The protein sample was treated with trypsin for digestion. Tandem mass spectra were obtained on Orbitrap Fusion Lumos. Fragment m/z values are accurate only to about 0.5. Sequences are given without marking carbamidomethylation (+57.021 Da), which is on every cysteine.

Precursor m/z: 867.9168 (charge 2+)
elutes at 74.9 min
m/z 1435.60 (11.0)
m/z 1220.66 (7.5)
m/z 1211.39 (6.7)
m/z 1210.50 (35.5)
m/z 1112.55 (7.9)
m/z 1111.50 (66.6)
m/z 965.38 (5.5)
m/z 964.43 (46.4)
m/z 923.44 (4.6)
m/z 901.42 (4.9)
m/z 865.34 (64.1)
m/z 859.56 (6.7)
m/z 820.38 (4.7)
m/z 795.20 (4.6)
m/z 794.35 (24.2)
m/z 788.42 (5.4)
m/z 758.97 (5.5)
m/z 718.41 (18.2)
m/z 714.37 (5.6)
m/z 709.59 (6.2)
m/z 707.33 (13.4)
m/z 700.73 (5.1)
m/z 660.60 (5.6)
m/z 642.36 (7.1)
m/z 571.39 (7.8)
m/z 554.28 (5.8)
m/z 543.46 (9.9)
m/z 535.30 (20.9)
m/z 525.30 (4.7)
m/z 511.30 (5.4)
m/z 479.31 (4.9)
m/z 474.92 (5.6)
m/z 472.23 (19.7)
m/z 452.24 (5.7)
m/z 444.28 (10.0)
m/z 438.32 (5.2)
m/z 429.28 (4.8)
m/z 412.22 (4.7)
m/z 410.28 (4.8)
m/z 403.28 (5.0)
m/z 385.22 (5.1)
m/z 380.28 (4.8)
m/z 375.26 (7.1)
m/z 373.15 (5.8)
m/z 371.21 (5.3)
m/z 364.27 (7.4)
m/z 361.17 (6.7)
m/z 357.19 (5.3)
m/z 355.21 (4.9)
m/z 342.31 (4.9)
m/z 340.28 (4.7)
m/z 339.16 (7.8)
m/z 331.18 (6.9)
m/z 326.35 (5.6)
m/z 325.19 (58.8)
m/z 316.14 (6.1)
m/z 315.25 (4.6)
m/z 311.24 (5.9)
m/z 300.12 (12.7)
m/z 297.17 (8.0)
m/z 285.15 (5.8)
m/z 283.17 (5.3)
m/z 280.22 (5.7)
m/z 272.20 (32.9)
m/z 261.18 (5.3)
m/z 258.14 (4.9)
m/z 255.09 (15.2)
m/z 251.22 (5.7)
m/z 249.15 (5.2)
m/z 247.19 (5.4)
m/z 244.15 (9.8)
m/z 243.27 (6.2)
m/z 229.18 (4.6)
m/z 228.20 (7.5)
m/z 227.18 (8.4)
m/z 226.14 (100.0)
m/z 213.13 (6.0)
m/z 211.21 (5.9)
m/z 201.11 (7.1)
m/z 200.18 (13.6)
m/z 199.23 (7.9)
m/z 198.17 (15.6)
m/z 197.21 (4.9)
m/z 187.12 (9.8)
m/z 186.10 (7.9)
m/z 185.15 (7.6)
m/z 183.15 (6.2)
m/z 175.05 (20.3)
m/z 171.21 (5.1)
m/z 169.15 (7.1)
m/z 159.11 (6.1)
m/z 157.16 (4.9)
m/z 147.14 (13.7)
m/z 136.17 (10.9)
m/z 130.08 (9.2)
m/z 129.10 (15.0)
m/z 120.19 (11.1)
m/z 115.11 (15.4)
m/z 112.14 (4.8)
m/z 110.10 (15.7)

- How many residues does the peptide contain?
  The peptide has 15 residues.

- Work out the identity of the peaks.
  m/z 120.19: imm(F)
m/z 157.16: y1-H2O
m/z 175.05: y1
m/z 272.20: a2
m/z 300.12: b2
m/z 357.19: y3-H2O
m/z 375.26: y3
m/z 525.30: b4
m/z 535.30: y4
m/z 707.33: y6
m/z 718.41: y13^2
m/z 794.35: y7
m/z 795.20: y7 isotope
m/z 865.34: y8
m/z 923.44: b8-H2O
m/z 964.43: y9
m/z 965.38: y9 isotope
m/z 1111.50: y10
m/z 1112.55: y10 isotope
m/z 1210.50: y11
m/z 1211.39: y11 isotope
m/z 1435.60: y13

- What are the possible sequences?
  WLPQVFVASGDCAER
Confidence in the match: very high, 99%

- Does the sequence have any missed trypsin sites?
  None.

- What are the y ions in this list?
  y1, y3, y4, y6, y7, y8, y9, y10, y11 and y13.

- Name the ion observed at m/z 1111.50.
  m/z 1111.50 corresponds to y10, i.e. the last 10 residues (FVASGDCAER), charge 1+.